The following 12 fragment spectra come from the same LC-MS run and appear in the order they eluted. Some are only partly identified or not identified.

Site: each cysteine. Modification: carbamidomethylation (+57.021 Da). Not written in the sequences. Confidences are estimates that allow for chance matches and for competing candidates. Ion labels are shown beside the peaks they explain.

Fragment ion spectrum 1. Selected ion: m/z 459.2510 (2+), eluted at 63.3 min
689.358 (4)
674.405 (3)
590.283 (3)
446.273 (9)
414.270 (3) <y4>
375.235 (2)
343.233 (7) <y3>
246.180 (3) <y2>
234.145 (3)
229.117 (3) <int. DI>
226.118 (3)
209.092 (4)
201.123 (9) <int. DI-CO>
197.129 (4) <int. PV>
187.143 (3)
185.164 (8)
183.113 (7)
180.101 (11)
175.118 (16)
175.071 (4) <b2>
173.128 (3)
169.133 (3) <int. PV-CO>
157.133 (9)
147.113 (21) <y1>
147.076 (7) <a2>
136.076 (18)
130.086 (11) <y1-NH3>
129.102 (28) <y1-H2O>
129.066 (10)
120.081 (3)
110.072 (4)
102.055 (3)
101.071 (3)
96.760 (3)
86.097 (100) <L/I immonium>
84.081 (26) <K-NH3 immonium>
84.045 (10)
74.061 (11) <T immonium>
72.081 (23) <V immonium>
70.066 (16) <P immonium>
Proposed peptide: SSTDIAPVK
Assignment confidence: moderate
Neutral mass: 916.487 Da

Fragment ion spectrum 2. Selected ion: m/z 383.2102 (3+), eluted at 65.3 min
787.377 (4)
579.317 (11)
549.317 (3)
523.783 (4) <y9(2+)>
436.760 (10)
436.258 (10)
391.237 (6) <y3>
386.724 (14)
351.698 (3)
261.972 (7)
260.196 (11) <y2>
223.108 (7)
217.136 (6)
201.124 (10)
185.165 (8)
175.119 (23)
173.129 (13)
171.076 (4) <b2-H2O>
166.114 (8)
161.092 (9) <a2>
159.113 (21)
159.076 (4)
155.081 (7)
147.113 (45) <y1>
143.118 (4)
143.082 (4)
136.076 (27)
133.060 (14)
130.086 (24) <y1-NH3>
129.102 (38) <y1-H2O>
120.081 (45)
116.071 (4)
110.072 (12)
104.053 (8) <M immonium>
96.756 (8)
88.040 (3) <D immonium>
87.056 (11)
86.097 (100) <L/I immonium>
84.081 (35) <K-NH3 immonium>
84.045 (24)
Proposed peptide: TSSRDPIMIK
Assignment confidence: strong
Mass error: +1.8 ppm
Protein match: Dystrophin (TRIADDRAFT_30356, B3S724)
Protein positions: 70-79
Neutral mass: 1146.609 Da

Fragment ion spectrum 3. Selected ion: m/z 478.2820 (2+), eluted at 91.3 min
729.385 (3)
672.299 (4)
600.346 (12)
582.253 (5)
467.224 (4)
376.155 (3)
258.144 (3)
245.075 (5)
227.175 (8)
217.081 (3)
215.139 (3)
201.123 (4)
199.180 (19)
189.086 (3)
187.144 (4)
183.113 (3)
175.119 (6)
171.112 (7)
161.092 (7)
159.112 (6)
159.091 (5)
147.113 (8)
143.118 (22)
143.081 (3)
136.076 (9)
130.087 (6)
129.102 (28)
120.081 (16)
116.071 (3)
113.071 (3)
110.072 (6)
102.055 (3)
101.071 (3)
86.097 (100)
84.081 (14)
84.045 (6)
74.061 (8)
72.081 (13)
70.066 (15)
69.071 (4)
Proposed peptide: not identified
Neutral mass: 954.549 Da

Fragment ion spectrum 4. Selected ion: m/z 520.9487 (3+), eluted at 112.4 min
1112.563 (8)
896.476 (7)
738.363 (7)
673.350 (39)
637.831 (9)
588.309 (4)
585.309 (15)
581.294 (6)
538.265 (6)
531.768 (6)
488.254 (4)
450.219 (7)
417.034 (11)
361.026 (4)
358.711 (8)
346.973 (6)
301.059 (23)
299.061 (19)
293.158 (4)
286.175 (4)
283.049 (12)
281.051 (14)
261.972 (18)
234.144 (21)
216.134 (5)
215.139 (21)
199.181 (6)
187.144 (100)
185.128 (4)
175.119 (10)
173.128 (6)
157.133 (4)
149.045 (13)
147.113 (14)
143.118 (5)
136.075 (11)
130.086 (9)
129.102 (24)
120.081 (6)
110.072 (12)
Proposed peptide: none found
Neutral mass: 1559.824 Da

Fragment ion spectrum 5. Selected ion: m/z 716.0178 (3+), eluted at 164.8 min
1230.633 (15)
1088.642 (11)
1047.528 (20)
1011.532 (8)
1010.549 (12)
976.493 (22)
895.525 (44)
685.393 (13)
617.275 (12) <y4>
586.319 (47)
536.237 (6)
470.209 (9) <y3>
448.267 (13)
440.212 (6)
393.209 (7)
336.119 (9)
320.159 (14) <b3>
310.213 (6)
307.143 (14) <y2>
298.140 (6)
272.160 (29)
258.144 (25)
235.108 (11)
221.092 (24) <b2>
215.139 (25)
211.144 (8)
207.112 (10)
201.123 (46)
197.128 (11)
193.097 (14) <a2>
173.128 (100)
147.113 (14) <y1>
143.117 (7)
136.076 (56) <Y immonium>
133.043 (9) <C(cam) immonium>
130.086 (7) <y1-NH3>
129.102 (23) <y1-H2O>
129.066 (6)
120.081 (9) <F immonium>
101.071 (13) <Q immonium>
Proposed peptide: YGVAQPDKENTNLVFYCK
Assignment confidence: strong
Mass error: +5.3 ppm
Protein match: Rhodanese domain-containing protein (TRIADDRAFT_17427, B3S5G9)
Protein positions: 58-75
Neutral mass: 2145.032 Da
Another precursor seems to contribute: TVGYDPIVPAEAAK (2+), giving b2 201.123; b3 258.144; b5 536.237; y6 586.319; y9 895.525; y10 1010.549; y12 1230.633

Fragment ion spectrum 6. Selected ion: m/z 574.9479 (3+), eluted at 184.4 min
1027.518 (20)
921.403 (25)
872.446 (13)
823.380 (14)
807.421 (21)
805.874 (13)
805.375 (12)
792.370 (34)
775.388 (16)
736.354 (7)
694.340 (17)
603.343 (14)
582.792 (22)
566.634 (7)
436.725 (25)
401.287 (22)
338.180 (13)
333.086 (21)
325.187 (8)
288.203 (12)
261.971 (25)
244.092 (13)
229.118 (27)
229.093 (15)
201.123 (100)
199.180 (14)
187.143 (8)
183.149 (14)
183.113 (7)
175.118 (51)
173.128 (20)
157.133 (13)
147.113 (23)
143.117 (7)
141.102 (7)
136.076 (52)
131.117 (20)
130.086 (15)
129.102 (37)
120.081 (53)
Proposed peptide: not identified
Neutral mass: 1721.822 Da

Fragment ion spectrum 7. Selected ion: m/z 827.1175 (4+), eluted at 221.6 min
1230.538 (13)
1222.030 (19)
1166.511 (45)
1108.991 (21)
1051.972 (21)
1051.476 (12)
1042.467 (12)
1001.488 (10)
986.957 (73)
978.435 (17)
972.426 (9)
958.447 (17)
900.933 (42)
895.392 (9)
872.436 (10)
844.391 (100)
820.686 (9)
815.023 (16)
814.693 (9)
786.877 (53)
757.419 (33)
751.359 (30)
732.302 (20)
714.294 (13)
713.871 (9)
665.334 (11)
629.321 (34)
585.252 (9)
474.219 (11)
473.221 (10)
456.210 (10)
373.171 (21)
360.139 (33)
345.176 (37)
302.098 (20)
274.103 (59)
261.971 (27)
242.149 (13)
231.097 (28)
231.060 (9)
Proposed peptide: unassigned
Neutral mass: 3304.441 Da

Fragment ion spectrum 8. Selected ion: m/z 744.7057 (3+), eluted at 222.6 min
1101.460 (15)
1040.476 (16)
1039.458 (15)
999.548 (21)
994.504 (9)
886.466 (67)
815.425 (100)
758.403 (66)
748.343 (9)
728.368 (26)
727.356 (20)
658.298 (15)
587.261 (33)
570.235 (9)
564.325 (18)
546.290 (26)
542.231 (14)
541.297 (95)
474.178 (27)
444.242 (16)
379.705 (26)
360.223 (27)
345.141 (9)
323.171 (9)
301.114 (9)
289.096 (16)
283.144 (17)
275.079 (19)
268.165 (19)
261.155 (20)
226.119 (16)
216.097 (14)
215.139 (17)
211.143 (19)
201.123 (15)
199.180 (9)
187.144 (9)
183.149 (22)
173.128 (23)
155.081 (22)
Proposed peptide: unknown
Neutral mass: 2231.095 Da

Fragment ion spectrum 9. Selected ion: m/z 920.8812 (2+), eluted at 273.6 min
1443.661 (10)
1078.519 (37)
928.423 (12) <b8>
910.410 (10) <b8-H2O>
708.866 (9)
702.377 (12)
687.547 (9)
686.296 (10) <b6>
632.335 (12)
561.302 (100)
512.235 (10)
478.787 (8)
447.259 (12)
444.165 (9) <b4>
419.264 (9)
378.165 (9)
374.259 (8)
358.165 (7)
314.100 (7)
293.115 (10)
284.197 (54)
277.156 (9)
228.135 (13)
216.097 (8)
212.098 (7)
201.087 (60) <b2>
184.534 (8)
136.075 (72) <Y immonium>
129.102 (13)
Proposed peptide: AENEIEEIAEEDSYEA
Assignment confidence: weak
Neutral mass: 1839.748 Da

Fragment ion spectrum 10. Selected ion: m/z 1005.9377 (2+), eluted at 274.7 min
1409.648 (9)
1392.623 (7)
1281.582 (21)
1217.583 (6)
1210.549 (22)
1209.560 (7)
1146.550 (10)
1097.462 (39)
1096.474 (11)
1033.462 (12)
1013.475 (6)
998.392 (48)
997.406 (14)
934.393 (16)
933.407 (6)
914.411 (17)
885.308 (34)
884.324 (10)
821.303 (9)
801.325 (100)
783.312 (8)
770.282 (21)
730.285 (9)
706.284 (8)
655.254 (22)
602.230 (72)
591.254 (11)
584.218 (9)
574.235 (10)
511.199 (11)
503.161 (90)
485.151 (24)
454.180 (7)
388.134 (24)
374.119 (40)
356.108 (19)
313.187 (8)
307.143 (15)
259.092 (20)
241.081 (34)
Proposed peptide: no confident match
Neutral mass: 2009.861 Da

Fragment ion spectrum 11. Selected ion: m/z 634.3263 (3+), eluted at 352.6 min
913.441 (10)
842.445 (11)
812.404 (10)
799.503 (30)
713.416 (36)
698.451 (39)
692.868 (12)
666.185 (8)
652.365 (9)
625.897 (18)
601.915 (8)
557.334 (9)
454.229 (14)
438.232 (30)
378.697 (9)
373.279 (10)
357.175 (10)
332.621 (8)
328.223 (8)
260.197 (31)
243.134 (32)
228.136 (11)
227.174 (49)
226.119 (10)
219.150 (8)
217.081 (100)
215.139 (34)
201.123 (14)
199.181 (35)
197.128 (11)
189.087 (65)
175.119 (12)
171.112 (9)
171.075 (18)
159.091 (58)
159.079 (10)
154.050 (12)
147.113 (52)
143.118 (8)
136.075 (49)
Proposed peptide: no reliable match
Neutral mass: 1899.957 Da

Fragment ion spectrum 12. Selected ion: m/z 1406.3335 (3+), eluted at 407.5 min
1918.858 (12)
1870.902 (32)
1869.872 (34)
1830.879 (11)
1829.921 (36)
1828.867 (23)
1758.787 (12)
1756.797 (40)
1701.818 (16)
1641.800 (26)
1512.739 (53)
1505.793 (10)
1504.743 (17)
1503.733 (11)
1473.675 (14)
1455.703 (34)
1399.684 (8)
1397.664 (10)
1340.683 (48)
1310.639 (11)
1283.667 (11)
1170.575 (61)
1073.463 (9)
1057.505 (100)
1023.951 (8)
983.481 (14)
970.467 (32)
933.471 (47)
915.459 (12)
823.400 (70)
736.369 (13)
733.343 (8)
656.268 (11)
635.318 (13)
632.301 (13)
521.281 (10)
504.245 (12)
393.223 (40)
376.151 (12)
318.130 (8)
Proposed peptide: no confident match
Neutral mass: 4215.979 Da

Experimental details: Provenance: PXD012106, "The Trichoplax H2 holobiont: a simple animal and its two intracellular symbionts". Sample: Trichoplax sp. H2. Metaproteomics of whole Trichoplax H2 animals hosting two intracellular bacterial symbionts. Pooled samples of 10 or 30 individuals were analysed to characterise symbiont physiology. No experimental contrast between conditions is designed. The sample: material: whole animals. Proteins were proteolysed with trypsin. The peptide ions were fragmented by HCD; the mass spectrometer was Q Exactive.